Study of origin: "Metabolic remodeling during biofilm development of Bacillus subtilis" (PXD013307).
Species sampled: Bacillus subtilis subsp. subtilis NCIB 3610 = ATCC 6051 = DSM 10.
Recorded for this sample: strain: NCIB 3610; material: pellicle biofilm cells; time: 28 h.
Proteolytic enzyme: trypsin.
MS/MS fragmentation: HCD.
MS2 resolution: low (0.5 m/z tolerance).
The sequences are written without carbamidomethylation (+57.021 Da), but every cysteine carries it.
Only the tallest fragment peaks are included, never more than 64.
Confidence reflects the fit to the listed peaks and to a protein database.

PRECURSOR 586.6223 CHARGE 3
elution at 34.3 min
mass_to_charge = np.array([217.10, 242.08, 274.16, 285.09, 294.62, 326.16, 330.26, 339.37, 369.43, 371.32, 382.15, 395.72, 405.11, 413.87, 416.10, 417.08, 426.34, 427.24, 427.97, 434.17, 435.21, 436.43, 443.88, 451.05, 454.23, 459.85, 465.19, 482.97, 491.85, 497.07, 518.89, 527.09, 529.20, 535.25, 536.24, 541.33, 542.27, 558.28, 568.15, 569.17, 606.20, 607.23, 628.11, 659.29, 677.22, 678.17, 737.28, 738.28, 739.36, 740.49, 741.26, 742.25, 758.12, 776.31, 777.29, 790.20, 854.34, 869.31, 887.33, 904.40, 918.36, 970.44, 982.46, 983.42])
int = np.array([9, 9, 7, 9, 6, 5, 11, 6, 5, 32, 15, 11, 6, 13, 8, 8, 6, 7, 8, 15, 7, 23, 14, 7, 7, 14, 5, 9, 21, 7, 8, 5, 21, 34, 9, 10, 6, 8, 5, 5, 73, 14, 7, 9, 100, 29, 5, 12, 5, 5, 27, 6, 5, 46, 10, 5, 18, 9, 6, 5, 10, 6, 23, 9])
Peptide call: IMHM[+15.9949]PDLQVAATCVR (80%); IM[+15.9949]HMPDLQVAATCVR (20%)
The peaks do not settle the modification site.
From protein: Aspartate-semialdehyde dehydrogenase (asd, Q04797); Protein positions: 229-243
Peak labels, assuming the first: a2 = 217.10, y2 = 274.16, b6++ = 371.32, b3 = 382.15, y3 = 434.17, y8-H2O++ = 443.88, b8++ = 491.85, b4 = 529.20, y4 = 535.25, y4 isotope = 536.24, b9++ = 541.33, y5 = 606.20, y5 isotope = 607.23, y6-H2O = 659.29, y6 = 677.22, y6 isotope = 678.17, b6 = 741.26, b6 isotope = 742.25, y7 = 776.31, y7 isotope = 777.29, b7 = 854.34, y8 = 904.40, b8 = 982.46, b8 isotope = 983.42